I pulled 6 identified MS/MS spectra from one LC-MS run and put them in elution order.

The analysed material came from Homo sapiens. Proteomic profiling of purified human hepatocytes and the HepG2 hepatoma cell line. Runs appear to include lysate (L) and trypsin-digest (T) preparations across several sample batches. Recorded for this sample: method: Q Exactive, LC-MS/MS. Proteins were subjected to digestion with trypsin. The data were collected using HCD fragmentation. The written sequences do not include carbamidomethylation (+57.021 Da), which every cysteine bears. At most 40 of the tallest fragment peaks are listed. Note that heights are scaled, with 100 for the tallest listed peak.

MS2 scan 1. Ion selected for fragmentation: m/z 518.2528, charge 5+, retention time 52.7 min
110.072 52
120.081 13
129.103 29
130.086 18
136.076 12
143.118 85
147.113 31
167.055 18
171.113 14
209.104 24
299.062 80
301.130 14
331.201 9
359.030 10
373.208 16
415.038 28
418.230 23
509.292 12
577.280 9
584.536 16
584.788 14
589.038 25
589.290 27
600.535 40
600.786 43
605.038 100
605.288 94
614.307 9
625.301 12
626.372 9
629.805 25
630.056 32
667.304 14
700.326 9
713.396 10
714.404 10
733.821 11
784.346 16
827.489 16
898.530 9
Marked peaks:
110.07 Imm-H
129.10 y1-H2O+
130.09 y1-NH3+
136.08 Imm-Y
143.12 a2+
147.11 y1+
171.11 b2+
331.20 y3+
418.23 y4+
733.82 y13++
784.35 y14++
What it could be: {"AVGRLEAVSHTSDM(+15.99)HRGYADSPSK": "90%"}
Modifications: oxidation on M14 | Formula: C107H171N35O38S | Monoisotopic mass: 2586.2245 Da | Cleavages seen: 6 of 23

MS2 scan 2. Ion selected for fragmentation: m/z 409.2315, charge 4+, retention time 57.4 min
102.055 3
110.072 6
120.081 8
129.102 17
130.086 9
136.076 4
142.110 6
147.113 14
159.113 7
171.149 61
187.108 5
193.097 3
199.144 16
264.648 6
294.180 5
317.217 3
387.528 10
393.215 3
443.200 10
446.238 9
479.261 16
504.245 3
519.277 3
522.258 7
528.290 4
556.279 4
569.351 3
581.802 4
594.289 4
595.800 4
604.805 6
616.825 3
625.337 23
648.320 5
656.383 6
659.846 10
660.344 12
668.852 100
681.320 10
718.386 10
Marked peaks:
102.06 Imm-E
120.08 Imm-F
129.10 y1-H2O+
130.09 y1-NH3+
147.11 y1+
159.11 internal-VS-CO
171.15 a2+
187.11 internal-VS
199.14 b2+
294.18 y2+
446.24 y13+++
479.26 y14+++
594.29 y5+
616.83 y12-NH3++
625.34 y12++
659.85 y13-H2O++
660.34 y13-NH3++
668.85 y13++
681.32 y6+
718.39 y14++
What it could be: {"VVVSGGRGLKSGENFK": "90%"}
Modifications: none | Formula: C71H120N22O22 | Monoisotopic mass: 1632.8948 Da | Cleavages seen: 7 of 15

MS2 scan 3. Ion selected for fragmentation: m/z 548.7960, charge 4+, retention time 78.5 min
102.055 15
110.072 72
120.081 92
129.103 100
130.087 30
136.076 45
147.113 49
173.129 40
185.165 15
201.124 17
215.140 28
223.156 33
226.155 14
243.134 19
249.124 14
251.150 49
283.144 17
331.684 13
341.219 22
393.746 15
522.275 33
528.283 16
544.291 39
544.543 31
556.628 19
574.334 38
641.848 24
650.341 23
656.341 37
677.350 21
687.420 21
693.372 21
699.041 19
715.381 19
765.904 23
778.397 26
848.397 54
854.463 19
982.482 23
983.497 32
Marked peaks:
102.06 Imm-E
110.07 Imm-H
120.08 Imm-F
129.10 y1-H2O+
130.09 y1-NH3+
147.11 y1+
223.16 internal-IH-CO
226.16 b2+
249.12 internal-TF
251.15 internal-IH
331.68 b6++
528.28 y10++
544.29 parent-H2O++++
544.54 parent-NH3++++
556.63 y15+++
574.33 y5+
641.85 y12++
656.34 y18+++
687.42 y6+
699.04 y19+++
715.38 y13++
765.90 y14++
What it could be: {"PKN(+0.98)AIHTFVQSGSHLAAREK": "98%"}
Modifications: deamidation on N3 | Formula: C96H154N30O29 | Monoisotopic mass: 2191.1498 Da | Cleavages seen: 10 of 19

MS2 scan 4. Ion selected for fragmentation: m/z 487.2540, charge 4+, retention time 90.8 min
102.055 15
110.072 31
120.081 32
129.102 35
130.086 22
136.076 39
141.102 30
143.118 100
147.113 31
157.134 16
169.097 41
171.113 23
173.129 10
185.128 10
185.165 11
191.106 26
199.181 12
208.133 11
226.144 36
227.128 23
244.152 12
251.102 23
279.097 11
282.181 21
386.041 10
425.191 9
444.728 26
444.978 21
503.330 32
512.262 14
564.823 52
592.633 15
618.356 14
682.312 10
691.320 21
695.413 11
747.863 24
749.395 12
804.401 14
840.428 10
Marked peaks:
102.06 Imm-E
110.07 Imm-H
129.10 y1-H2O+
130.09 y1-NH3+
143.12 a2+
147.11 y1+
171.11 b2+
282.18 internal-IPA
444.73 y15++++
444.98 y15++++ 13C
503.33 y4+
512.26 y8++
592.63 y15+++
618.36 y5+
682.31 y11-H2O++
691.32 y11++
747.86 y12++
749.40 y6+
804.40 y13++
What it could be: {"GIPALIENDHHMN(+0.98)SIRK": "99%"}
Modifications: deamidation on N13 | Formula: C83H136N26O26S | Monoisotopic mass: 1944.9840 Da | Cleavages seen: 9 of 16

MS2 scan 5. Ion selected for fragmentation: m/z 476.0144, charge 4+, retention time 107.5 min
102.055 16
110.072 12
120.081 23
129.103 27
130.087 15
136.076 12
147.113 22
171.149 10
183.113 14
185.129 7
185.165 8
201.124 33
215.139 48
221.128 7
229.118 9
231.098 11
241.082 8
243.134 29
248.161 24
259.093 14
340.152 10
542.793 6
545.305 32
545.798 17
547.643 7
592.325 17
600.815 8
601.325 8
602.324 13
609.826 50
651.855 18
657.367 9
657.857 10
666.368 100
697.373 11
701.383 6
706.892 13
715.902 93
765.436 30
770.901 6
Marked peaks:
102.06 Imm-E
129.10 y1-H2O+
130.09 y1-NH3+
147.11 y1+
201.12 internal-EV-CO
215.14 a2+
229.12 internal-EV
231.10 internal-EE-CO
241.08 internal-EE-H2O
243.13 b2+
248.16 y2+
259.09 internal-EE
545.31 y9++
600.82 y10-H2O++
609.83 y10++
657.37 y11-H2O++
657.86 y11-NH3++
666.37 y11++
706.89 y12-H2O++
715.90 y12++
765.44 y13++
What it could be: {"IEEVVLEARTIERN(+0.98)TK": "99%"}
Modifications: deamidation on N14 | Formula: C81H141N23O29 | Monoisotopic mass: 1900.0266 Da | Cleavages seen: 8 of 15

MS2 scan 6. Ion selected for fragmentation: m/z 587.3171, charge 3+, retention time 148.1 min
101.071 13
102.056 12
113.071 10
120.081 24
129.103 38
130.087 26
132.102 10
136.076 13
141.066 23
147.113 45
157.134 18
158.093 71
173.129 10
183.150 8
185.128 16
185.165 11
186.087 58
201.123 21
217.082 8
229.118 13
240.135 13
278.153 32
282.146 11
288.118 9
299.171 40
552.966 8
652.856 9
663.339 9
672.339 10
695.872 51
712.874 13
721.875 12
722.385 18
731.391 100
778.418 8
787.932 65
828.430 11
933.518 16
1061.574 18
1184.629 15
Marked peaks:
101.07 Imm-Q
102.06 Imm-E
129.10 y1-H2O+
130.09 y1-NH3+
147.11 y1+
157.13 internal-AL-CO
158.09 a2+
173.13 internal-TV-CO
185.13 internal-AL
186.09 b2+
201.12 internal-TV
217.08 internal-SE
229.12 internal-VE
278.15 y2+
282.15 b3-NH3+
288.12 internal-ASE
299.17 b3+
695.87 y12++
722.39 y13-H2O++
731.39 y13++
787.93 y14++
933.52 y8+
1061.57 y9+
What it could be: {"NALASEIQGLRTVEMK": "90%"}
Modifications: none | Formula: C74H130N22O25S | Monoisotopic mass: 1758.9298 Da | Cleavages seen: 7 of 15